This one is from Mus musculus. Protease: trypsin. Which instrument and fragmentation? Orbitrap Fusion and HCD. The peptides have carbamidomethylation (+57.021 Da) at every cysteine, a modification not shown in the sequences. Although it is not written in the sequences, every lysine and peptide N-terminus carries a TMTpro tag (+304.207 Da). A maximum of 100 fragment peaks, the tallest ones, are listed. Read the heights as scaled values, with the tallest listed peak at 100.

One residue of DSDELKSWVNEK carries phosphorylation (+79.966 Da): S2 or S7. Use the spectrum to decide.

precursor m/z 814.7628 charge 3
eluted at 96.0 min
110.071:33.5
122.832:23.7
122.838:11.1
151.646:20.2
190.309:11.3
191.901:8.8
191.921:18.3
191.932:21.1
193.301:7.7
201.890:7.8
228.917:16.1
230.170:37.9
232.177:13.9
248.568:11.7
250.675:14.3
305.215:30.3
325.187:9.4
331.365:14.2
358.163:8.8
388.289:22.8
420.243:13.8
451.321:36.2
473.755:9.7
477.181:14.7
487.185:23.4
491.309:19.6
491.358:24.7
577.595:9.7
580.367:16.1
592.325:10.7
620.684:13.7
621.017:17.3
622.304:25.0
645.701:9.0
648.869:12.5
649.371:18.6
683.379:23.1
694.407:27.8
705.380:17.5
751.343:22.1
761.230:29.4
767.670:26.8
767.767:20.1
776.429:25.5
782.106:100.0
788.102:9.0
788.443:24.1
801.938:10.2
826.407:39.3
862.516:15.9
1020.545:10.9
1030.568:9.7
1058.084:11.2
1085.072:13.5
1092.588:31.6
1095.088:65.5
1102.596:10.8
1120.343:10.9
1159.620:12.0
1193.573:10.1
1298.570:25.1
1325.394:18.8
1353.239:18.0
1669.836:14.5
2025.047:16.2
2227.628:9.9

S7 is the site: DSDELKS(ph)WVNEK. The observation of b3 at 622.304, b6²⁺ at 648.869 and b4 at 751.343 is consistent with S7 and inconsistent with S2.

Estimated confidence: 0.98
Fragment annotation: 305.215 [cleaved tag], 358.163 [internal DEL], 420.243 [b1], 451.321 [y1], 580.367 [y2], 622.304 [b3], 648.869 [b6²⁺], 649.371 [b6²⁺ 13C], 683.379 [b7-H3PO4²⁺], 694.407 [y3], 751.343 [b4], 776.429 [b8-H3PO4²⁺], 782.106 [parent-H3PO4³⁺]